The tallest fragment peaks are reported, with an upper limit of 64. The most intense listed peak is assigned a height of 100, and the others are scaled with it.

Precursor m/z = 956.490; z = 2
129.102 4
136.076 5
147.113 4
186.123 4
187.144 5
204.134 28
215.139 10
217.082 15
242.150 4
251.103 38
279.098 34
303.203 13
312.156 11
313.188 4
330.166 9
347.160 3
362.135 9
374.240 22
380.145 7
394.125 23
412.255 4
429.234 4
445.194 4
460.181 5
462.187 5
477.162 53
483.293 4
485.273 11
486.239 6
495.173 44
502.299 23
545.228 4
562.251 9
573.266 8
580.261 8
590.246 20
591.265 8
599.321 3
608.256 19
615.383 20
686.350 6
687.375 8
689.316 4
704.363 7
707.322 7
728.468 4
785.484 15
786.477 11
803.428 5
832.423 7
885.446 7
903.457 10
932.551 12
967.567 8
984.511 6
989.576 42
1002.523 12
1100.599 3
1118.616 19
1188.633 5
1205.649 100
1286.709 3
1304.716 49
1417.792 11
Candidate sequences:
1. DYDTLVSEGFGLLQAVGK	about even
2. DYDTIVSEGFGLLQAVGK	about even
Observed mass: 1910.965 Da
Annotated peaks, assuming the first: 147.113 = y1 +K; 204.134 = y2 +G; 303.203 = y3 +V; 374.240 = y4 +A; 502.299 = y5 +Q; 615.383 = y6 +L; 728.468 = y7 +L; 785.484 = y8 +G; 932.551 = y9 +F; 989.576 = y10 +G; 1118.616 = y11 +E; 1205.649 = y12 +S; 1304.716 = y13 +V; 1417.792 = y14 +L; 279.098 = b2 +DY; 394.125 = b3 +D; 495.173 = b4 +T; 608.256 = b5 +L; 707.322 = b6 +V; 129.102 = y1-H2O; 186.123 = y2-H2O; 485.273 = y5-NH3; 1100.599 = y11-H2O; 1188.633 = y12-NH3; 1286.709 = y13-H2O; 477.162 = b4-H2O; 590.246 = b5-H2O; 689.316 = b6-H2O; 251.103 = a2; 580.261 = a5; 187.144 = int TL-CO; 215.139 = int TL; 217.082 = int DT; 242.150 = int LQ; 312.156 = int DTL-H2O; 313.188 = int LQA; 330.166 = int DTL; 362.135 = int YDT-H2O; 380.145 = int YDT; 412.255 = int GLLQ; 429.234 = int DTLV; 136.076 = imm Y

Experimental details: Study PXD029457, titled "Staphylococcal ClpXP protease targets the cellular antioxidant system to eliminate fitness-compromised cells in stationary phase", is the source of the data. The sample material stems from Staphylococcus aureus. The study asks how Staphylococcus aureus maintains population fitness in stationary phase after growth with excess glucose, proposing that acetate-induced protein damage triggers ClpXP-dependent cell death by degrading antioxidant capacity. Proteomes of a clpP mutant and wild type were compared in stationary phase, with three biological replicates per group. Protein cleavage by trypsin. The mass spectrometer was Orbitrap Fusion Lumos.